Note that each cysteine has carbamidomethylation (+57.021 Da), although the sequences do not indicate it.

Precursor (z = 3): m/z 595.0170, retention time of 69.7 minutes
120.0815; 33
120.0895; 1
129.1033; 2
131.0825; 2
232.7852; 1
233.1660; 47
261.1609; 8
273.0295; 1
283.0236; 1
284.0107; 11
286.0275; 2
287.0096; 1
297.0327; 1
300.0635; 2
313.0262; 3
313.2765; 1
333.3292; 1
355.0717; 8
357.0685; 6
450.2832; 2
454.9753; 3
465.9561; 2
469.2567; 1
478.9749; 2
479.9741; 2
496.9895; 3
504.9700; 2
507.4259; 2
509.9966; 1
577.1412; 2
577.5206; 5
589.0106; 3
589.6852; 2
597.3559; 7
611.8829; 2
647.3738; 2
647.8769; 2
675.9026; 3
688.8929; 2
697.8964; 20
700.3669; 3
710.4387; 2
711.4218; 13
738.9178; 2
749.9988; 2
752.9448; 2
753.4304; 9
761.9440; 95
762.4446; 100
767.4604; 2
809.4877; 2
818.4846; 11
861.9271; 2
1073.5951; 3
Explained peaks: y3 = 450.2832 | y4 = 597.3559 | y5 = 710.4387 | y10 2+ = 675.9026 | y11 2+ = 711.4218 | y12 2+ = 761.9440 | y13 2+ = 818.4846 | b2 = 261.1609 | b9 = 1073.5951 | y1-H2O = 129.1033 | y12-H2O 2+ = 752.9448 | y12-NH3 2+ = 753.4304 | y13-H2O 2+ = 809.4877 | a2 = 233.1660 | p-H2O 3+ = 589.0106 | F immonium = 120.0815 | y12 2+ iso1 = 762.4446
Candidates, best first:
- FITAERIELLFFRK 0.99
Modified residues: none | Elemental formula: C86H135N21O20 | Monoisotopic mass: 1782.0192 Da | Error: +5.6 ppm | Matched intensity: 76% | Cleavages seen: 7 of 13 | Measured neutral mass: 1782.029 Da

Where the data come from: Sample organism: Homo sapiens. The digest was prepared with trypsin. Ion dissociation was performed by HCD.